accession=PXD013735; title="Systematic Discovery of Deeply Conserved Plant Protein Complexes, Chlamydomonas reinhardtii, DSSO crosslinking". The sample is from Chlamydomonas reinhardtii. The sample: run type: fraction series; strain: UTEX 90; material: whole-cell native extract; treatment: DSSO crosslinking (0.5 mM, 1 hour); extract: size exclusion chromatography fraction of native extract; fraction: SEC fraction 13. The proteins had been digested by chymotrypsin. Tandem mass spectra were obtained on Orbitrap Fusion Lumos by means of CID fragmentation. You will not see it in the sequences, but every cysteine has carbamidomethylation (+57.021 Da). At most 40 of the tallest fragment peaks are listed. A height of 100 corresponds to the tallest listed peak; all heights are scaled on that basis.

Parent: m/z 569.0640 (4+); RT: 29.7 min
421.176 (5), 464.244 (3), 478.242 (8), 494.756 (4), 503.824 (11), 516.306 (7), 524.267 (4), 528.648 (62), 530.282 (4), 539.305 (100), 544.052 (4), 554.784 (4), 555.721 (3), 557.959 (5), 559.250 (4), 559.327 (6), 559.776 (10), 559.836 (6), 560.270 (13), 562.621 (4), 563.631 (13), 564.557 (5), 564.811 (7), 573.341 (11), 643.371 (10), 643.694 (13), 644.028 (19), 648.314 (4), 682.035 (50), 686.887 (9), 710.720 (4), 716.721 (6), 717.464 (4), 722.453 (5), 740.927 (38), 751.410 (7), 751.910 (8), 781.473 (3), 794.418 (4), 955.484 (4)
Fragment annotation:
y10^2: 559.327
y12^2 +PA: 643.371
y13^2 +S: 686.887
y18^3: 643.694
y19^3 +D: 682.035
b9^2: 494.756
prec-H2O^4: 564.557
prec-NH3^4: 564.811
y18^3+i: 644.028
Candidate peptides: {"TKDSRAIESPAPGIVARRSVY": 0.90}
Intensity explained: 25%; Backbone bonds with an ion: 5 of 20; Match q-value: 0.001; Neutral mass: 2272.227 Da